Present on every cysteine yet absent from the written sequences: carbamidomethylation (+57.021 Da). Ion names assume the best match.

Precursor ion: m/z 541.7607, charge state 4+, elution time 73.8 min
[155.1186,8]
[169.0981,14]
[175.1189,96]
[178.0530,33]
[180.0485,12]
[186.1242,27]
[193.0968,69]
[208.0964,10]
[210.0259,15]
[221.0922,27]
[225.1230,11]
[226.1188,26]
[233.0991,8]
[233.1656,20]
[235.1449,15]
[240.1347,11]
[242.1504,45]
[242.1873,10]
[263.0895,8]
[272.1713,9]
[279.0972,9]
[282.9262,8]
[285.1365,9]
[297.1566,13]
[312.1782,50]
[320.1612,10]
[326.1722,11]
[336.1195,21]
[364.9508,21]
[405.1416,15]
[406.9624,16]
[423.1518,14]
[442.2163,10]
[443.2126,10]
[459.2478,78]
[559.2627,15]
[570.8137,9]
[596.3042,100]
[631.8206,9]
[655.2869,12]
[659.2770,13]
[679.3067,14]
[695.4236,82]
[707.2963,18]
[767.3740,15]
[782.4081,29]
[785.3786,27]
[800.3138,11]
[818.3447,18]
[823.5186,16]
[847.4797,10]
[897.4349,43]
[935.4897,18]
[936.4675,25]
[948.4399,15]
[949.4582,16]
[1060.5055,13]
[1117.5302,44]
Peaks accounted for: 175.1189 = y1 +R | 312.1782 = y2 +H | 459.2478 = y3 +F | 596.3042 = y4 +H | 782.4081 = y6 +SV | 897.4349 = y7 +D | 1060.5055 = y8 +Y | 1117.5302 = y9 +G | 559.2627 = y9++ | 242.1504 = b2 +IQ | 785.3786 = b8 | 948.4399 = b9 +Y | 442.2163 = y3-NH3 | 225.1230 = b2-NH3 | 767.3740 = b8-H2O | 186.1242 = int(GK) | 193.0968 = int(GY-CO) | 221.0922 = int(GY) | 279.0972 = int(YD) | 285.1365 = int(HF) | 320.1612 = int(GYV) | 336.1195 = int(DGY) | 423.1518 = int(GYDS)
Peptide call: IQGKADDGYVGYDSVHFHR, probability 0.99
Molecular formula: C96H138N28O30; Monoisotopic mass: 2163.0134 Da; Precursor mass error: +0.2 ppm; Bonds covered: 11 of 18; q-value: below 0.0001; Source protein: Uncharacterized protein (LtaPh_2211700, A0A640KGL0); Residues: 127-145; Species: Leishmania tarentolae; Observed mass: 2163.014 Da; Order not fixed by the main ion series: I1-Q2, G3-G8, S14-V15

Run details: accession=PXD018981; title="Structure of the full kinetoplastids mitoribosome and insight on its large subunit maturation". Species in the dataset: Leishmania tarentolae and Trypanosoma cruzi cruzi. Digest: trypsin. Measured on Q Exactive.